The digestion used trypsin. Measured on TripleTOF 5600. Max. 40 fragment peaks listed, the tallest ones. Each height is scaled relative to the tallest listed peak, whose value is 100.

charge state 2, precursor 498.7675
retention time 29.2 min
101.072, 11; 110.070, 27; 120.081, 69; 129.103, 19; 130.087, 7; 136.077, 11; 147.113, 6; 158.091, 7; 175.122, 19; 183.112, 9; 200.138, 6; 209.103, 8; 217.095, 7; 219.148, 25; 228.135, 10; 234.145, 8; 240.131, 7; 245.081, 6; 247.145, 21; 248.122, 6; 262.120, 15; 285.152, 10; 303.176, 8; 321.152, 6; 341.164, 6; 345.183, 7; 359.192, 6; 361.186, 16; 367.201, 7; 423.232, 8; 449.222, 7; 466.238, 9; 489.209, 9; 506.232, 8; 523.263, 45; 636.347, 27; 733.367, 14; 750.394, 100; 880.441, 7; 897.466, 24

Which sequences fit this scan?
VFNLGQYR
ID confidence: firm
Competing matches: none close

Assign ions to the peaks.
imm Q at 101.072, imm F at 120.081, imm Y at 136.077, y1-NH3 at 158.091, y1 at 175.122, a2 at 219.148, internal-NL at 228.135, b2 at 247.145, internal-FN at 262.120, y2-NH3 at 321.152, b3 at 361.186, y3-NH3 at 449.222, y3 at 466.238, y4-NH3 at 506.232, y4 at 523.263, y5 at 636.347, y6-NH3 at 733.367, y6 at 750.394, y7-NH3 at 880.441, y7 at 897.466

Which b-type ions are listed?
b2 and b3.

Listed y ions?
y1, y3, y4, y5, y6 and y7.